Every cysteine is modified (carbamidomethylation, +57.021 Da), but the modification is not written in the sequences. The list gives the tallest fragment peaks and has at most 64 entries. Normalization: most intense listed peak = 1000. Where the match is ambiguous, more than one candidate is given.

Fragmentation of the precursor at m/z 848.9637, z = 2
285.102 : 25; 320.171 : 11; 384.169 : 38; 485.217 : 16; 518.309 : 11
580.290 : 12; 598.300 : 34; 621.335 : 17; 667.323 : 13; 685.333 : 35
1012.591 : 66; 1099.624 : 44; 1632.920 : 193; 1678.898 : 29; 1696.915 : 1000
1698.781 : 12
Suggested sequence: HM(+15.99)VTLSPGQVLFVPR 0.90
Intensity explained: 85%
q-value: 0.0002
From protein: HSPB1-associated protein 1 (Hspbap1, Q8BK58)
Position in protein: 239-253
Organism: Mus musculus
Measured neutral mass: 1695.913 Da
Peak labels:
285.102  b2
320.171  b3-CH4SO
384.169  b3
485.217  b4
518.309  y4
580.290  b5-H2O
598.300  b5
621.335  b6-CH4SO
667.323  b6-H2O
685.333  b6
1012.591  y9
1099.624  y10
1696.915  precursor

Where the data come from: The biological source of the sample is Mus musculus. Proximity-biotinylated lysates (1 mg) digested with LysC/trypsin; biotinylated peptides enriched with anti-biotin antibody beads; C18 Stage tips; nanoElute C18 90 min gradient; timsTOF Pro positive mode PASEF. Recorded for this sample: treatment: proximity-dependent biotinylation of Lima1 interactors; extract: anti-biotin antibody enrichment of biotinylated peptides. For digestion, trypsin was used. Acquisition was done on timsTOF Pro. The peak lists were processed by MaxQuant, which moves fragments of known charge to their 1+ m/z.